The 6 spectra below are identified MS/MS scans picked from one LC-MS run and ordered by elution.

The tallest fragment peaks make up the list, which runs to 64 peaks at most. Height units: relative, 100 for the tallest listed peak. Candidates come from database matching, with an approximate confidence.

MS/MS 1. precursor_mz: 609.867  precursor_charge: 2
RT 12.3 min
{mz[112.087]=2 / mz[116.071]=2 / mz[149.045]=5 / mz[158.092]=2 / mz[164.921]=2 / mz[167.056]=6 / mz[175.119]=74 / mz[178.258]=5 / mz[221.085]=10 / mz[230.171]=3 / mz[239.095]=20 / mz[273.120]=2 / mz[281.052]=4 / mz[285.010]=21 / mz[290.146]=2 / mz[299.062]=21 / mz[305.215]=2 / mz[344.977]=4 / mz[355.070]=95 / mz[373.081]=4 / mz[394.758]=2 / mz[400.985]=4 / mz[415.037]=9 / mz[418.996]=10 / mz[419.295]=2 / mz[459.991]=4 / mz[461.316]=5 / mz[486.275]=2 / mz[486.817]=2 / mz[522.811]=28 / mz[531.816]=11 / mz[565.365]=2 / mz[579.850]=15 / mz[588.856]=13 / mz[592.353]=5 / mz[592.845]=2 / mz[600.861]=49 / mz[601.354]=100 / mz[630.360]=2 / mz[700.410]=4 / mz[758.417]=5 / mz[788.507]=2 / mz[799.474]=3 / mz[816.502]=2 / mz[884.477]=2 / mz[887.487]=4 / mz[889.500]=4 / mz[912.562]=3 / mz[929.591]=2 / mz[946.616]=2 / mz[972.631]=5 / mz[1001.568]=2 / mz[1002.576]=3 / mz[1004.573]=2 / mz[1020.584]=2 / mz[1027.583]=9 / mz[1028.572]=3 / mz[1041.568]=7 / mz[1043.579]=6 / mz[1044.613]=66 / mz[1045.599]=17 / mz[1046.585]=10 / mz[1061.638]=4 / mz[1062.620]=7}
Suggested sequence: (+304.21)-RQQVLDR (95%)
Calculated mass: 1217.7165 Da
Explained intensity: 50%
Cleavages seen: 5 of 6
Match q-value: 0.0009
Fragment matches: {"y1": 175.119, "y2": 290.146, "y5": 630.360, "y6": 758.417, "b1": 461.316, "b4": 816.502, "b5": 929.591, "b6": 1044.613, "b6^2+": 522.811, "y1-NH3": 158.092, "y2-NH3": 273.120, "b3-NH3": 700.410, "b4-NH3": 799.474, "b5-NH3": 912.562, "b6-NH3": 1027.583, "a4": 788.507, "prec-H2O^2+": 600.861, "prec-NH3^2+": 601.354, "imm. R-NH3": 112.087, "whole tag": 305.215}

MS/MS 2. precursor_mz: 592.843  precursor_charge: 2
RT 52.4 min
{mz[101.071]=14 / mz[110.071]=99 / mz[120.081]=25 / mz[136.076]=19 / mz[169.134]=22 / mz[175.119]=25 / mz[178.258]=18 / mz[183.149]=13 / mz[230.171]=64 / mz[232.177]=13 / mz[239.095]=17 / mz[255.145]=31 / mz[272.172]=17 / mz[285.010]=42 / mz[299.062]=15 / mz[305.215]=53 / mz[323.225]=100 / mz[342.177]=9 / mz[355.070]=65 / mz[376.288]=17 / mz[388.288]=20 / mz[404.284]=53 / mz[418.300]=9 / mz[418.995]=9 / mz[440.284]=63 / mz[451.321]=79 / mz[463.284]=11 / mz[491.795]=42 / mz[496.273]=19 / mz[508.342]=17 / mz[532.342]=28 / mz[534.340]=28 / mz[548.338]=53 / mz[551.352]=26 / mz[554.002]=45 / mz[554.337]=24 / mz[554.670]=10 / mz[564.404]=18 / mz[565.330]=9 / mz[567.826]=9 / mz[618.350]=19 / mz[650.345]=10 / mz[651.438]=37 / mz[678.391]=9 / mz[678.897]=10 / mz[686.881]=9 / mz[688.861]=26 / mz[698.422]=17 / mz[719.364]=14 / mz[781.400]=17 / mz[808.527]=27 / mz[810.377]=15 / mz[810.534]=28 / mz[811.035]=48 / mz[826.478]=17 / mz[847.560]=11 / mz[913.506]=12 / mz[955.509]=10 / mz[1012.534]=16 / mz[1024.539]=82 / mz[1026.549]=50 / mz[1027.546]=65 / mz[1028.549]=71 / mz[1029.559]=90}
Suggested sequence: (+304.21)-VFFQSPR (90%)
Calculated mass: 1183.6674 Da
Explained intensity: 17%
Cleavages seen: 6 of 6
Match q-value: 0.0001
Fragment matches: {"y1": 175.119, "y2": 272.172, "y6": 781.400, "b1": 404.284, "b2": 551.352, "b3": 698.422, "b4": 826.478, "b5": 913.506, "y2-NH3": 255.145, "y3-NH3": 342.177, "a1": 376.288, "imm. Q": 101.071, "imm. F": 120.081, "whole tag": 305.215}

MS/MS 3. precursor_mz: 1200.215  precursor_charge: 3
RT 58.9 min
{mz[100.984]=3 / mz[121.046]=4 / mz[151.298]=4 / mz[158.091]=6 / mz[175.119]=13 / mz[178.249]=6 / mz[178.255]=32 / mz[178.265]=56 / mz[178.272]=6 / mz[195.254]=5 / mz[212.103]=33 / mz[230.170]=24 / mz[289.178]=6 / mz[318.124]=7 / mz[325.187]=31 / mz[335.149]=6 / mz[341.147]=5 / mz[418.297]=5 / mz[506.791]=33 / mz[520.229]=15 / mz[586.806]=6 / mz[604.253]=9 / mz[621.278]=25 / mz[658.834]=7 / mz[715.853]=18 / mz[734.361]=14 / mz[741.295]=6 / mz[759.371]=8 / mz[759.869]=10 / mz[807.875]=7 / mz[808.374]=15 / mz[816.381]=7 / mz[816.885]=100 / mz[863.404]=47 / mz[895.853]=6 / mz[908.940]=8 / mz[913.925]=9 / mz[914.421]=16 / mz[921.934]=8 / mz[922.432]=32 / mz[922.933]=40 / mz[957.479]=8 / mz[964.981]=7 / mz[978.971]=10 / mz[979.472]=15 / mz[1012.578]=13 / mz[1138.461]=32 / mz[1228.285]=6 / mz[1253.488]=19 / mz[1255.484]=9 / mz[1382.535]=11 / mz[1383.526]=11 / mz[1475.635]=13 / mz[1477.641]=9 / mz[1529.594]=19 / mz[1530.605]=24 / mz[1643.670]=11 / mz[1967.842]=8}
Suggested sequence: (+304.21)-K(+304.21)C(+57.02)DC(+57.02)SGNSDPNLIFEDC(+57.02)DEITGQC(+57.02)R (99%)
Calculated mass: 3597.6089 Da
Explained intensity: 70%
Cleavages seen: 18 of 24
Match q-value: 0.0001
Fragment matches: {"y1": 175.119, "y2": 335.149, "y4": 520.229, "y5": 621.278, "y6": 734.361, "y7": 863.404, "y9": 1138.461, "y10": 1253.488, "y11": 1382.535, "y12": 1529.594, "b3": 1012.578, "b3^2+": 506.791, "b4^2+": 586.806, "b6^2+": 658.834, "b7^2+": 715.853, "b8^2+": 759.371, "b9^2+": 816.885, "b11^2+": 922.432, "b12^2+": 978.971, "y1-NH3": 158.091, "y2-NH3": 318.124, "y5-NH3": 604.253, "b9-H2O^2+": 807.875, "b9-NH3^2+": 808.374, "b11-NH3^2+": 913.925, "int PN": 212.103, "int PNL": 325.187, "b8^2+ iso1": 759.869, "b11-NH3^2+ iso1": 914.421, "b11^2+ iso1": 922.933, "b12^2+ iso1": 979.472, "y12 iso1": 1530.605}

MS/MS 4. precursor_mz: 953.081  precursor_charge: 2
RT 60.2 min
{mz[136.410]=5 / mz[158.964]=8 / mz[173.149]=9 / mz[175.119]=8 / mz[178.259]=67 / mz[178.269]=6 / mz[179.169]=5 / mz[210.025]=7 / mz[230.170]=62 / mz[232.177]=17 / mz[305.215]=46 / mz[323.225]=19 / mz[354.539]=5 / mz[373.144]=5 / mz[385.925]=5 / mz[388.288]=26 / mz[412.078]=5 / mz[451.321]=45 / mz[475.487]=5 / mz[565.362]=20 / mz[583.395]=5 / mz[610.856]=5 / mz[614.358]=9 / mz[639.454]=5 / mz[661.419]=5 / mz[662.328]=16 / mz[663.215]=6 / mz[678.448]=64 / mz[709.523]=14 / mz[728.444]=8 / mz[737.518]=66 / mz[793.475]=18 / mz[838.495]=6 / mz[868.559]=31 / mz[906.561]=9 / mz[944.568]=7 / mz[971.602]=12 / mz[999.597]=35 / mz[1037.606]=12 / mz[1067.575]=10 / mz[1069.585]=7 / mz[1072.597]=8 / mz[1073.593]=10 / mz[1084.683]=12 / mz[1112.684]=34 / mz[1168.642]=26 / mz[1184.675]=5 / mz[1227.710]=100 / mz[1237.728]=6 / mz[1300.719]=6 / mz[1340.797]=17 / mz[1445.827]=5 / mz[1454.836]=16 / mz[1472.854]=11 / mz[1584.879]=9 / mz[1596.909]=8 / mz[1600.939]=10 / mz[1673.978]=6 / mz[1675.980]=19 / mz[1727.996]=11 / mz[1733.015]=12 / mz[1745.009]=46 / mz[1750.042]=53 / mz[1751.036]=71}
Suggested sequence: (+304.21)-K(+304.21)MMLDLNK(+304.21) (99%)
Calculated mass: 1904.1409 Da
Explained intensity: 49%
Cleavages seen: 7 of 7
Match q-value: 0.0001
Fragment matches: {"y1": 451.321, "y2": 565.362, "y3": 678.448, "y4": 793.475, "y5": 906.561, "y6": 1037.606, "y7": 1168.642, "b1": 737.518, "b2": 868.559, "b3": 999.597, "b4": 1112.684, "b5": 1227.710, "b5^2+": 614.358, "b6": 1340.797, "b7": 1454.836, "y3-NH3": 661.419, "a1": 709.523, "a3": 971.602, "a4": 1084.683, "prec-NH3^2+": 944.568, "whole tag": 305.215}

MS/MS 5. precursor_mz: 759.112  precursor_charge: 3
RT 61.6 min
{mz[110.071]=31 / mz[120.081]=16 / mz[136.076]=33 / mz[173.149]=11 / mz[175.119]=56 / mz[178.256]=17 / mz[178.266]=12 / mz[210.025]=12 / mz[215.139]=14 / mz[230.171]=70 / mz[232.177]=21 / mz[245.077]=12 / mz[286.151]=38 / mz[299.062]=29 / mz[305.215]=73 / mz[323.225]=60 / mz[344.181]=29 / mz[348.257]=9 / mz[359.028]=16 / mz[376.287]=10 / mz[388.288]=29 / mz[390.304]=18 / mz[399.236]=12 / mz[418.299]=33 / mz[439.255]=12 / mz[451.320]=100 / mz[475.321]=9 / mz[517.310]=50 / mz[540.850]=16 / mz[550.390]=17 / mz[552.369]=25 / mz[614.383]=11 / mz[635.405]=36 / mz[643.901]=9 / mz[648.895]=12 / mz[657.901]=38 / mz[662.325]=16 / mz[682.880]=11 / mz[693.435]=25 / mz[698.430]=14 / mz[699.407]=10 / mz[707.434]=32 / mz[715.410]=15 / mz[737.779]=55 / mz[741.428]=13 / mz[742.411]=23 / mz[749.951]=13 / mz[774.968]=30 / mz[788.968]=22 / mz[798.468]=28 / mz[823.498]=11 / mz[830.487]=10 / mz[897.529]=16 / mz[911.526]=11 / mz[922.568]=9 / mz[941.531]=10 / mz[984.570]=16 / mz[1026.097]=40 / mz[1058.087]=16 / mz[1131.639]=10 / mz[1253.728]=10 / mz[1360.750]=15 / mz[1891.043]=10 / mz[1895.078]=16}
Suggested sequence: (+304.21)-LTK(+304.21)EFSVYM(+15.99)TK(+304.21) (99%)
Calculated mass: 2274.3115 Da
Explained intensity: 40%
Cleavages seen: 8 of 10
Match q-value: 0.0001
Fragment matches: {"y1": 451.320, "y2": 552.369, "y3": 699.407, "b1": 418.299, "b4^2+": 540.850, "b5^2+": 614.383, "b6^2+": 657.901, "b7^2+": 707.434, "b8^2+": 788.968, "y3-CH4SO": 635.405, "y4-CH4SO": 798.468, "y6-CH4SO": 984.570, "y7-CH4SO": 1131.639, "b6-H2O^2+": 648.895, "b7-H2O^2+": 698.430, "a1": 390.304, "prec-CH4SO^3+": 737.779, "imm. F": 120.081, "imm. Y": 136.076, "whole tag": 305.215}

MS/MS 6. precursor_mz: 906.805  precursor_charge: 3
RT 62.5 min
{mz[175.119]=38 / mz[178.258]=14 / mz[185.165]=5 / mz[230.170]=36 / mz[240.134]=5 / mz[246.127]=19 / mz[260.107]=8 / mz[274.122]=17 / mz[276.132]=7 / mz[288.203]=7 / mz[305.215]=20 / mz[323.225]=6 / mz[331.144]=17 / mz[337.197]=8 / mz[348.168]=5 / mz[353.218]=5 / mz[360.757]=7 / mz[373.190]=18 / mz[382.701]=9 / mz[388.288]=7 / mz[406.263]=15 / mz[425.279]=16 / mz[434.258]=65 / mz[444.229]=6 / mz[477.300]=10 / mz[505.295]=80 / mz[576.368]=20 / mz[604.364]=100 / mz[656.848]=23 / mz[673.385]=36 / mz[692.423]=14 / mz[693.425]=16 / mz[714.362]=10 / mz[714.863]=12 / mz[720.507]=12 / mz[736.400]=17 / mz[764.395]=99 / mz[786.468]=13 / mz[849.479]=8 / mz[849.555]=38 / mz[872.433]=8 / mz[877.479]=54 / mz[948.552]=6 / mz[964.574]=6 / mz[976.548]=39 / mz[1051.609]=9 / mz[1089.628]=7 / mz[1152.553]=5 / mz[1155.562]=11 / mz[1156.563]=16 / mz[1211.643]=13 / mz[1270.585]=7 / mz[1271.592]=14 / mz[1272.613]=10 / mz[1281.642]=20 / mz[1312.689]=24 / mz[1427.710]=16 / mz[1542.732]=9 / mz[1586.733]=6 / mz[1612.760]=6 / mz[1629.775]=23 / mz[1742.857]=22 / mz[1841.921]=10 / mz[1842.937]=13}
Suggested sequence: (+304.21)-EAVC(+57.02)IVLSDDTC(+57.02)SDEK(+304.21)IR (99%)
Calculated mass: 2717.3861 Da
Explained intensity: 77%
Cleavages seen: 17 of 17
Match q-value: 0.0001
Fragment matches: {"y1": 175.119, "y2": 288.203, "y3": 720.507, "y3^2+": 360.757, "y4": 849.555, "y4^2+": 425.279, "y5": 964.574, "y6": 1051.609, "y7": 1211.643, "y8": 1312.689, "y8^2+": 656.848, "y9": 1427.710, "y9^2+": 714.362, "y10": 1542.732, "y11": 1629.775, "y12": 1742.857, "y13": 1841.921, "b1": 434.258, "b2": 505.295, "b3": 604.364, "b4": 764.395, "b5": 877.479, "b6": 976.548, "b7": 1089.628, "y11-NH3": 1612.760, "a1": 406.263, "a2": 477.300, "a3": 576.368, "a4": 736.400, "a5": 849.479, "a6": 948.552, "int C(+57.02)I-CO": 246.127, "int VC(+57.02)": 260.107, "int C(+57.02)I": 274.122, "int AVC(+57.02)": 331.144, "int VC(+57.02)I": 373.190, "int AVC(+57.02)I": 444.229, "whole tag": 305.215, "y9^2+ iso1": 714.863, "y13 iso1": 1842.937}

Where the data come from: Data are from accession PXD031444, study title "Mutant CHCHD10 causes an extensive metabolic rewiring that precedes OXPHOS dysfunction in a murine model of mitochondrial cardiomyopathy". The sample derives from Mus musculus. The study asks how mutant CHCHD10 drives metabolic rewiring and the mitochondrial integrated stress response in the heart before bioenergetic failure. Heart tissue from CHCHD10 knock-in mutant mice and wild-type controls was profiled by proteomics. Sample details: material: heart. Protein cleavage by trypsin. Measured on Orbitrap Fusion Lumos (HCD).